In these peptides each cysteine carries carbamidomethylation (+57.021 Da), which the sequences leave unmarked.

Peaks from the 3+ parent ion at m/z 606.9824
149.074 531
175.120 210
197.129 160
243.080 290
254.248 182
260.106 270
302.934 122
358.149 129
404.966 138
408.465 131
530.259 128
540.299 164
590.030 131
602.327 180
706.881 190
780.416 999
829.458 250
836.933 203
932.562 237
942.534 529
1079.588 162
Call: MQFLGYHLNIAEVGAR (0.90)
PTMs: none | Precursor mass error: +0.4 ppm | Share of listed intensity explained: 63% | Bond coverage: 7 of 15 | Source protein: Vitellogenin (NEMVEDRAFT_v1g205229, A7S177) | Protein positions: 752-767 | Protein's organism: Nematostella vectensis | Precursor neutral mass: 1817.925 Da | Order not shown by the fragments: M1-Q2, L4-Y6, N9-I10, A11-A15
Assigned peaks:
mz,ion
175.120,y1
243.080,b2-NH3
260.106,b2
358.149,internal GYH
540.299,y10 2+
602.327,y6
706.881,y13 2+
780.416,y14 2+
829.458,y8
942.534,y9
1079.588,y10

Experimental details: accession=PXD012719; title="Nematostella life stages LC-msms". Species: Nematostella vectensis. Proteins were digested with trypsin. Tandem mass spectra were obtained on Q Exactive. Fragments with a clear isotope pattern were recalculated as singly charged ions.